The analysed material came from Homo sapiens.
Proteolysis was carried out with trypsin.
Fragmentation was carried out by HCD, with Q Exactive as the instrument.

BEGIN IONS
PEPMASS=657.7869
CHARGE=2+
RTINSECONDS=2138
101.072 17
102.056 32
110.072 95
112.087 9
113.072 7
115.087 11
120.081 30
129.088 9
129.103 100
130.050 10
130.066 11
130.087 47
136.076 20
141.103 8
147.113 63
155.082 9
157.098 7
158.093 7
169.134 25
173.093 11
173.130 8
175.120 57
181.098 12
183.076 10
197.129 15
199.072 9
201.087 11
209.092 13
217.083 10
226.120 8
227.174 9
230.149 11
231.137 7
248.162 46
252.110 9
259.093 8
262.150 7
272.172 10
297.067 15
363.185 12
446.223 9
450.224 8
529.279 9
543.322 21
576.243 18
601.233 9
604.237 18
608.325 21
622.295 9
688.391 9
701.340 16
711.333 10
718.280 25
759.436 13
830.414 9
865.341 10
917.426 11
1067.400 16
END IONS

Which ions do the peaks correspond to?
mz,ion
101.072,immonium Q
102.056,immonium E
110.072,immonium H
120.081,immonium F
129.103,y1-H2O
130.087,y1-NH3
147.113,y1
181.098,a2
199.072,int(DT-H2O)
209.092,b2
217.083,int(DT)
230.149,y2-H2O
231.137,y2-NH3
248.162,y2
252.110,int(HN)
259.093,int(EE)
363.185,y3
450.224,y4
576.243,a5
604.237,b5
711.333,y6
718.280,b6
865.341,b7
1067.400,b9

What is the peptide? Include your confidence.
[Gln->pyro-Glu]-QPEEHNFSDTK, 99%

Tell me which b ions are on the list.
b2, b5, b6, b7 and b9.

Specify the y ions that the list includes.
y1, y2, y3, y4 and y6.